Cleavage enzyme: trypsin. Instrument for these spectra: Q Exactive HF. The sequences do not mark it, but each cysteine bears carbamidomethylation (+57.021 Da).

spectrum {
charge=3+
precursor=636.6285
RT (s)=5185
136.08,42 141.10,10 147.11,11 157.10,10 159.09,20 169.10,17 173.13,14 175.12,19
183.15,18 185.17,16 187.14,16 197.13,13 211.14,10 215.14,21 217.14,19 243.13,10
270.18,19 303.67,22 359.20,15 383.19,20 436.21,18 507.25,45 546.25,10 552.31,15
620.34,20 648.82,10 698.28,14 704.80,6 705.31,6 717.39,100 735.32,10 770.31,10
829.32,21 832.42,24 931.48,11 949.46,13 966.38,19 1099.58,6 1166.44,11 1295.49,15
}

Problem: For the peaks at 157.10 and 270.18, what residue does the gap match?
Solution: That is a gap of 113.08, so it matches leucine or isoleucine (L/I) (residue mass 113.08).

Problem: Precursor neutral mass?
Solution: 1906.864 Da; that is (m/z − 1.00728) times 3.

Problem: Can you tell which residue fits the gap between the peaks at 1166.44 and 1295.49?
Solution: It works out to 129.05, which fits glutamate (E) (residue mass 129.04).

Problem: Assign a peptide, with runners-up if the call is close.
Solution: GVLVMIEAEHMCMTMR
Assignment confidence: 99%
Close rivals: -

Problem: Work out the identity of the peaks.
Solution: b2 = 157.10, y1 = 175.12, b3 = 270.18, y5 = 698.28, y11 2+ = 704.80, y12 2+ = 770.31, y6 = 829.32, y7 = 966.38, y9 = 1166.44, y10 = 1295.49
Looks chimeric with: LTQMGIYPAVDPLASSSR/3 at m/z 636.00, with b2 = 215.14, y4 = 436.21, y5 = 507.25, y6 = 620.34, y7 = 717.39, y8 = 832.42, y9 = 931.48, y11 = 1099.58